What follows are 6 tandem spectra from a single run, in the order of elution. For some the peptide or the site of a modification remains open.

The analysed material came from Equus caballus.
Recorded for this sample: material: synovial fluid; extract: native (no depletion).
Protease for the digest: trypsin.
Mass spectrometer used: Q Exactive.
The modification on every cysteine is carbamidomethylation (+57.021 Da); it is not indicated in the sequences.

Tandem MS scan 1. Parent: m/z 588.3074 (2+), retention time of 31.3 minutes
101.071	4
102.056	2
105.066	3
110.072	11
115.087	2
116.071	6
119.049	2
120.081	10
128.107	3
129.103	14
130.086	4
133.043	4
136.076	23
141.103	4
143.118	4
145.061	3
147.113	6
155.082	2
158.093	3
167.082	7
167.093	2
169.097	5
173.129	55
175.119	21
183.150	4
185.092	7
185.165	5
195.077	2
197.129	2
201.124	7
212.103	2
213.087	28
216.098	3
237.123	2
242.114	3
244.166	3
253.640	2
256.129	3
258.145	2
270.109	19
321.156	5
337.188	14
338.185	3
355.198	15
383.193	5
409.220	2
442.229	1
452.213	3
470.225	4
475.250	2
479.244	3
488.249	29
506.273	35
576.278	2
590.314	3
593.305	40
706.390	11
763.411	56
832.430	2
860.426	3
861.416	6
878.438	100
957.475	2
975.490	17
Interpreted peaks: nothing assigned
Proposed sequence: no confident match

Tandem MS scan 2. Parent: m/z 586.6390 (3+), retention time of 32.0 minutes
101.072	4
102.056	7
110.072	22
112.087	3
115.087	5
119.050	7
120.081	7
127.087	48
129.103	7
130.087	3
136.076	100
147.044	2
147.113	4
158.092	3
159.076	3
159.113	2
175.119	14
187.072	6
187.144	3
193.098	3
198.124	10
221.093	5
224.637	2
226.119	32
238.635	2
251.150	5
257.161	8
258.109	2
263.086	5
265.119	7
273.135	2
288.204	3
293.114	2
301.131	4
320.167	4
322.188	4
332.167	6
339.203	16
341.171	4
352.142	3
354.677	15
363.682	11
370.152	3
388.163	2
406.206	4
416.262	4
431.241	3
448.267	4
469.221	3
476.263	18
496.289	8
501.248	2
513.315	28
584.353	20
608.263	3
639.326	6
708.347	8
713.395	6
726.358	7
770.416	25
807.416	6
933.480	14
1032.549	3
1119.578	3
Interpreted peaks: nothing assigned
Proposed sequence: unknown

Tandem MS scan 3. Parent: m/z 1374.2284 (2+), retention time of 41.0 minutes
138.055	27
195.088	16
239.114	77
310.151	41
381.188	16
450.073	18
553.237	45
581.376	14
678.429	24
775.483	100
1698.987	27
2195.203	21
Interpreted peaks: 239.114: b2; 310.151: b3; 381.188: b4; 553.237: b6; 581.376: y5; 678.429: y6; 775.483: y7; 1698.987: y16; 2195.203: y22
Proposed sequence: THAAGDPSGPSAPVTIEELAAPPPPVLR, 90%
Mods: none
Calculated mass: 2746.4290 Da
Bonds covered: 8 of 27
Protein: Alpha-1-B glycoprotein (A1BG, F6VJR6)

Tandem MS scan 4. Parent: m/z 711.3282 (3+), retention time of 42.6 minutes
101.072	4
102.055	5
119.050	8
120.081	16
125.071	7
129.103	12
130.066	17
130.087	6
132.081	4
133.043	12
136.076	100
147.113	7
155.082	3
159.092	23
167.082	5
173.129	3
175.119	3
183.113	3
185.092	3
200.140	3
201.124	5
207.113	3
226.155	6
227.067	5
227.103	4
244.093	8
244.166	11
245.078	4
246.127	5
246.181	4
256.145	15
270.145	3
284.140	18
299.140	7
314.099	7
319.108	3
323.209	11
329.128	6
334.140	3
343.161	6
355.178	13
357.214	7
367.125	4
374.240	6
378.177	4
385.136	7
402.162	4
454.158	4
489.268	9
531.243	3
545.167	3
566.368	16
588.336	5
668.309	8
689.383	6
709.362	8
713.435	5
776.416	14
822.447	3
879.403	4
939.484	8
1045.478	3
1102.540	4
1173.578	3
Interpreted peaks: 101.072: imm Q; 102.055: a1; 129.103: y1-H2O; 130.087: y1-NH3; 133.043: imm C(cam); 136.076: imm Y; 147.113: y1; 159.092: imm W; 173.129: TV-CO internal; 183.113: TV-H2O internal; 201.124: TV internal; 227.067: b2-H2O; 244.093: DQ internal; 245.078: b2; 246.181: y2; 256.145: PW-CO internal; 284.140: PW internal; 314.099: b3-H2O; 319.108: SAC internal; 343.161: VDQ internal; 355.178: PWA internal; 357.214: y3-NH3; 374.240: y3; 385.136: b4-H2O; 489.268: y4; 545.167: b5-H2O; 588.336: y5; 668.309: y17(3+); 689.383: y6; 776.416: y7; 939.484: y8; 1102.540: y9; 1173.578: y10
Proposed sequence: EDSACIPWAYYSTVDQVK, 99%
Mods: only the fixed ones
Calculated mass: 2130.9568 Da
Bonds covered: 12 of 17
Protein: Ceruloplasmin (CP, F6PQ46)

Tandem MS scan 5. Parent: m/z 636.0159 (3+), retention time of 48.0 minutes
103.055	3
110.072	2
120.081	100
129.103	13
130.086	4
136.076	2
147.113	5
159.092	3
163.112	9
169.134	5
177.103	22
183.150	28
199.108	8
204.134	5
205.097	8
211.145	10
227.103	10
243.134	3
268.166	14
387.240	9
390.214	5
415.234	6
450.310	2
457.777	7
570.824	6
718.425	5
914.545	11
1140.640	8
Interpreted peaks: 120.081: imm F; 129.103: y1-H2O; 130.086: y1-NH3; 147.113: y1; 159.092: imm W; 177.103: a2; 183.150: PL-CO internal; 199.108: PE-CO internal; 204.134: y2; 205.097: b2; 211.145: PL internal; 227.103: PE internal; 268.166: PLG internal; 390.214: y3; 415.234: FPLG internal; 457.777: y8(2+); 570.824: y10(2+); 718.425: y6; 914.545: y8; 1140.640: y10
Proposed sequence: GFFPLGFPEPVKVTWGK, 90%
Mods: none
Calculated mass: 1905.0189 Da
Bonds covered: 7 of 16

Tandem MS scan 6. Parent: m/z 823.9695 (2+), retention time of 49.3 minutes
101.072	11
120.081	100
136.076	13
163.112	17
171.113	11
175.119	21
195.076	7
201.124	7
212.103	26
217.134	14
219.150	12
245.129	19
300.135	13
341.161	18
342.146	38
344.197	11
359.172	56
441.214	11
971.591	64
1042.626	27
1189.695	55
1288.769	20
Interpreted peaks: 120.081: imm F; 171.113: VA internal; 175.119: y1; 195.076: b2-NH3; 201.124: TV internal; 212.103: b2; 217.134: PF-CO internal; 245.129: PF internal; 341.161: b3-H2O; 342.146: b3-NH3; 344.197: PFV internal; 359.172: b3; 441.214: b4-NH3; 971.591: y9; 1042.626: y10; 1189.695: y11; 1288.769: y12
Proposed sequence: NPFVFAPTLLTVATR, 90%
Mods: none
Calculated mass: 1645.9192 Da
Bonds covered: 6 of 14
Protein: Afamin (AFM, F7B3I5)